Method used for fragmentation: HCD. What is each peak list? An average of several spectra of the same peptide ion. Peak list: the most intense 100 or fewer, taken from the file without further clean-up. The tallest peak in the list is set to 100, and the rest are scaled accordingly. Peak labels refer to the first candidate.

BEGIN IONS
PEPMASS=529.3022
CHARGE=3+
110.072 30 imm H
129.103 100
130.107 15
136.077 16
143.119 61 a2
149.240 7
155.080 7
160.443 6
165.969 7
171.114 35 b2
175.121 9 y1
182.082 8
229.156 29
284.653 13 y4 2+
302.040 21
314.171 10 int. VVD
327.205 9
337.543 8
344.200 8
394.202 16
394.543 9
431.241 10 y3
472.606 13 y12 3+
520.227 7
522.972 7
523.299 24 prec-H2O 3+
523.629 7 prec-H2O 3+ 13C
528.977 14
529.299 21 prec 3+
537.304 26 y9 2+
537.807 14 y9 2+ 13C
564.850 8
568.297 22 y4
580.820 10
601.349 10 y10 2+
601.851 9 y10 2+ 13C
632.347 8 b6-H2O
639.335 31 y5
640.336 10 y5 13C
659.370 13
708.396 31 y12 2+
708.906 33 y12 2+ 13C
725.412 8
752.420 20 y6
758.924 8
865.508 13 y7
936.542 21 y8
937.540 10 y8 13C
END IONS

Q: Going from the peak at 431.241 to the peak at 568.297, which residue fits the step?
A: The separation is 137.056, consistent with histidine (H) at residue mass 137.059.

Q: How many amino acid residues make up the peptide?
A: Its length is 14 residues.

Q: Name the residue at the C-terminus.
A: Arginine, R.

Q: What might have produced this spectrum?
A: AVVDKHALLAHQQR (prob. 0.99)